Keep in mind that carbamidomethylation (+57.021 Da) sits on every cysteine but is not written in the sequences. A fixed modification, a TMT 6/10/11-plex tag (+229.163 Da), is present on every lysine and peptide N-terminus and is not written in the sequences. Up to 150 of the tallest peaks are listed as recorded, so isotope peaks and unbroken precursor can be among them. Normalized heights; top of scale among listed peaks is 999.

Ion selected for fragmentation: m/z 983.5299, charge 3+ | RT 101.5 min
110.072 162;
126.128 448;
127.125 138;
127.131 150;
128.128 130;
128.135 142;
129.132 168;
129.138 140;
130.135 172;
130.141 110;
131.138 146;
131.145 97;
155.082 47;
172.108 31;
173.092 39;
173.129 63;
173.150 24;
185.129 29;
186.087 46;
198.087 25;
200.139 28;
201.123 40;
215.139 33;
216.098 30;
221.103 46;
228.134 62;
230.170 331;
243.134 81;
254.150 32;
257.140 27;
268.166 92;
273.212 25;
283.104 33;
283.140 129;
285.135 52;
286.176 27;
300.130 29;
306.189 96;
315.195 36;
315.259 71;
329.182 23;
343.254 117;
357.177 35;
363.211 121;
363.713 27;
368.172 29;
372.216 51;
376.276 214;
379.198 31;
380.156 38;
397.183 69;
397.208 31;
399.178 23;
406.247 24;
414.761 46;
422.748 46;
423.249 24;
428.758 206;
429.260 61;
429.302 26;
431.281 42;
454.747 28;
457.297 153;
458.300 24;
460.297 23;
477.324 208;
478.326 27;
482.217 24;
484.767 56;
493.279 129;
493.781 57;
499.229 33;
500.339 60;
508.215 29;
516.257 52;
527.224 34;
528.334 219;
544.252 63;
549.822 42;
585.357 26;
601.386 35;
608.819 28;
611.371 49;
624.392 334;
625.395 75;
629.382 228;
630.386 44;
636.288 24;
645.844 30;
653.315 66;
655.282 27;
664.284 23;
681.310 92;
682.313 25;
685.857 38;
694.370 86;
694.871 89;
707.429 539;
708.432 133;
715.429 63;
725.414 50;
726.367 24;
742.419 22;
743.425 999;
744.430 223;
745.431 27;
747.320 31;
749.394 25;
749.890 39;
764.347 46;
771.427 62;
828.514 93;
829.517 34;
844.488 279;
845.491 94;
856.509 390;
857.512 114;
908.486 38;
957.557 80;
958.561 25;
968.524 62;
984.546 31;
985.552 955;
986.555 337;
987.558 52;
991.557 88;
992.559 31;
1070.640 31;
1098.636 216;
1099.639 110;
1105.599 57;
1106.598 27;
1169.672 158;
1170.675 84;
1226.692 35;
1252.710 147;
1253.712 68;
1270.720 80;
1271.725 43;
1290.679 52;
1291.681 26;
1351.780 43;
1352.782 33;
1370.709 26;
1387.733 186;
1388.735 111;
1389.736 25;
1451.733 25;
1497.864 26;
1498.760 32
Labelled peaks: 376.28 y1, 477.32 y2, 624.39 y3, 771.43 y4, 908.49 y5, 454.75 y5^2, 1451.73 y10, 726.37 y10^2, 343.25 b1, 457.30 b2, 528.33 b3, 629.38 b4, 743.43 b5, 856.51 b6, 985.55 b7, 1098.64 b8, 1169.67 b9, 1270.72 b10, 460.30 y2-NH3, 707.43 y4-CH4SO, 844.49 y5-CH4SO, 422.75 y5-CH4SO^2, 991.56 y6-CH4SO, 1105.60 y7-CH4SO, 1290.68 y9-CH4SO, 1387.73 y10-CH4SO, 694.37 y10-CH4SO^2, 611.37 b4-H2O, 725.41 b5-H2O, 968.52 b7-NH3, 1252.71 b10-H2O, 1351.78 b11-H2O, 315.26 a1, 429.30 a2, 500.34 a3, 601.39 a4, 715.43 a5, 828.51 a6, 957.56 a7, 1070.64 a8, 155.08 int. PG, 173.09 int. AT, 173.13 int. TV-CO, 185.13 int. LA, 186.09 int. NA, 198.09 int. TN-H2O, 200.14 int. NI-CO, 201.12 int. TV, 215.14 int. IE-CO, 216.10 int. TN, 228.13 int. NI, 243.13 int. IE, 257.14 int. FH-CO, 268.17 int. LAT-H2O, 283.14 int. QPG, 285.14 int. FH, 286.18 int. LAT, 300.13 int. GQN, 329.18 int. TNI, 357.18 int. NIE, 397.18 int. PGQN, 399.18 int. NFH, 544.25 int. PGQNF, 681.31 int. PGQNFH, 110.07 Imm-H, 230.17 whole tag, 126.13 tag reporter, 127.13 tag reporter, 127.13 tag reporter, 128.13 tag reporter, 128.14 tag reporter, 129.13 tag reporter, 129.14 tag reporter, 130.14 tag reporter, 130.14 tag reporter, 131.14 tag reporter, 131.15 tag reporter, 423.25 y5-CH4SO^2 iso1, 458.30 b2 iso1, 478.33 y2 iso1, 625.40 y3 iso1, 630.39 b4 iso1, 682.31 int. PGQNFH iso1, 694.87 y10-CH4SO^2 iso1, 708.43 y4-CH4SO iso1, 744.43 b5 iso1, 745.43 b5 iso2, 829.52 a6 iso1, 845.49 y5-CH4SO iso1, 857.51 b6 iso1, 958.56 a7 iso1, 986.56 b7 iso1, 987.56 b7 iso2, 992.56 y6-CH4SO iso1, 1099.64 b8 iso1, 1106.60 y7-CH4SO iso1, 1170.68 b9 iso1, 1253.71 b10-H2O iso1, 1271.73 b10 iso1, 1291.68 y9-CH4SO iso1, 1352.78 b11-H2O iso1, 1388.74 y10-CH4SO iso1, 1389.74 y10-CH4SO iso2
Peptide: LNATNIELATVQPGQNFHM[+15.9949]FTK
Confidence: 99%
Mods: oxidation on M19
Matched intensity: 85%
Bond coverage: 16 of 21
From protein: Proteasome subunit alpha type-5 (PSMA5, P28066)
Protein positions: 210-231
Observed mass: 2947.568 Da
Residues the ladder does not order: V11-Q12, P13-F17

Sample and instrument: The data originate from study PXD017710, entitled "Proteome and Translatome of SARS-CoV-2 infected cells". The biological source of the sample is Homo sapiens. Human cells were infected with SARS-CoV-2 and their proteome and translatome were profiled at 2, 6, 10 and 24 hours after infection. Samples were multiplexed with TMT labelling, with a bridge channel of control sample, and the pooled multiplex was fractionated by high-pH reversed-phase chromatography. The sample: run type: fraction series; material: cells; fraction: 7. The enzyme used for digestion was trypsin. The spectra come from Q Exactive HF, and fragmentation was by HCD.